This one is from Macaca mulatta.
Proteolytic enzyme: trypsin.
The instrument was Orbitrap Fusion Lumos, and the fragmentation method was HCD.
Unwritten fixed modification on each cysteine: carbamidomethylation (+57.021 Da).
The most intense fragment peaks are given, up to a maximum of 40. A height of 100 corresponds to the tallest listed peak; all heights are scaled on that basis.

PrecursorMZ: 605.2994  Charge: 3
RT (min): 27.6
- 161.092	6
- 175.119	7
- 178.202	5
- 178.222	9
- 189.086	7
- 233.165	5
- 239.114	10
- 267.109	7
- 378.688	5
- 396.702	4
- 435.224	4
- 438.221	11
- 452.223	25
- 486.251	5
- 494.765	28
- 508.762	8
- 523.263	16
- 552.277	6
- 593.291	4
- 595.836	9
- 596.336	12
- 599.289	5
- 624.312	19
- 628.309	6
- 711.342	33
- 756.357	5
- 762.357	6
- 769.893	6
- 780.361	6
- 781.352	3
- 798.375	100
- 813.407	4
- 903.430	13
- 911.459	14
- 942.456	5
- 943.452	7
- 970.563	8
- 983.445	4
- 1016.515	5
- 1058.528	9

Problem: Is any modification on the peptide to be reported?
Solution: No, there is none to report.

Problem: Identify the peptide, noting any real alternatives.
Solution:
#1 TSSHSKQFISSTAYNR: near certain, 99%

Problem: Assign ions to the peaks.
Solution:
| m/z | ion |
|---|---|
| 175.119 | y1 +R |
| 452.223 | y3 +YN |
| 523.263 | y4 +A |
| 624.312 | y5 +T |
| 711.342 | y6 +S |
| 798.375 | y7 +S |
| 911.459 | y8 +I |
| 1058.528 | y9 +F |
| 769.893 | y13++ |
| 813.407 | y14++ +S |
| 189.086 | b2 +TS |
| 628.309 | b6 |
| 756.357 | b7 +Q |
| 378.688 | b7++ |
| 903.430 | b8 +F |
| 1016.515 | b9 +I |
| 508.762 | b9++ |
| 552.277 | b10++ +S |
| 780.361 | y7-H2O |
| 781.352 | y7-NH3 |
| 161.092 | a2 |
| 599.289 | precursor-H2O+++ |
| 435.224 | FISS internal |

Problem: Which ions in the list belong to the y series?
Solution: y1, y3, y4, y5, y6, y7, y8, y9, y13 and y14.

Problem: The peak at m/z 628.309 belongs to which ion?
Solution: The peak at m/z 628.309 is assigned to b6, which represents the first 6 residues (TSSHSK), charge 1+.

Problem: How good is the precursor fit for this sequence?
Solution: The error is +0.5 ppm, given a calculated m/z of 605.2991.

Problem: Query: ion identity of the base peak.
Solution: m/z 798.375 represents y7, namely the last 7 residues (SSTAYNR), charge 1+.